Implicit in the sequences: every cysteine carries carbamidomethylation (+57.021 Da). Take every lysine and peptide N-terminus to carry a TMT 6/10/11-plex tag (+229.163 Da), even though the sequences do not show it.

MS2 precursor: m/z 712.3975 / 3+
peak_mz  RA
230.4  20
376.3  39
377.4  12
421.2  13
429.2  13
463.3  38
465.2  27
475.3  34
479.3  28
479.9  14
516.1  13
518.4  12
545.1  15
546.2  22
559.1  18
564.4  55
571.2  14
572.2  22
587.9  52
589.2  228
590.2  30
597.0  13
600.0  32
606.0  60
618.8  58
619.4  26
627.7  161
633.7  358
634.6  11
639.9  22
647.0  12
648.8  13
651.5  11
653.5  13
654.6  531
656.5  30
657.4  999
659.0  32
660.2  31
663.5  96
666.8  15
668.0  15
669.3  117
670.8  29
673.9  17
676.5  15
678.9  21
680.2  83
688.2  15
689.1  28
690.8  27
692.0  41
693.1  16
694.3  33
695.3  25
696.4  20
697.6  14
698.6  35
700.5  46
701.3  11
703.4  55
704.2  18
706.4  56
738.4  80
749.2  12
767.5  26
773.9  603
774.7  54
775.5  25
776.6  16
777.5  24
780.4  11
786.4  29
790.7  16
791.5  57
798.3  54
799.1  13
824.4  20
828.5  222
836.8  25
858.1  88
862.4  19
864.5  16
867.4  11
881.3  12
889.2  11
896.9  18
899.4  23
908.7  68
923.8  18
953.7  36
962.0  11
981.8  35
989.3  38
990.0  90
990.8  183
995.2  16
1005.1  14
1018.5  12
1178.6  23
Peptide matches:
* LKQECGYSFTSK | very high
Mods: only the fixed ones; Calculated monoisotopic mass: 2134.1701 Da; Share of listed intensity explained: 21%; Bond coverage: 8 of 11; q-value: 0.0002; From protein: Eukaryotic translation initiation factor 3 subunit E (PAPYR_4895, A0ABQ8UM88); Species: Paratrimastix pyriformis; Observed mass: 2134.171 Da
Explained peaks:
* 376.3 = y(1)
* 377.4 = y(1) M+1
* 463.3 = y(2)
* 546.2 = y(3)-H2O
* 564.4 = y(3)
* 587.9 = b(6)++
* 654.6 = y(9)++
* 669.3 = b(7)++
* 694.3 = y(4)-NH3
* 700.5 = b(2)
* 786.4 = b(9)++
* 798.3 = y(5)
* 828.5 = b(3)
* 1178.6 = y(8)

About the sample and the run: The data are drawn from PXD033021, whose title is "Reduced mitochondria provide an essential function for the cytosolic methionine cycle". The material is from Paratrimastix pyriformis. Recorded for this sample: material: cells; tmt channels: differential centrifugation subcellular fractions (LOPIT). Digest: trypsin. Instrument: Orbitrap Fusion; fragmentation: CID. Fragment tolerance: 0.5 m/z.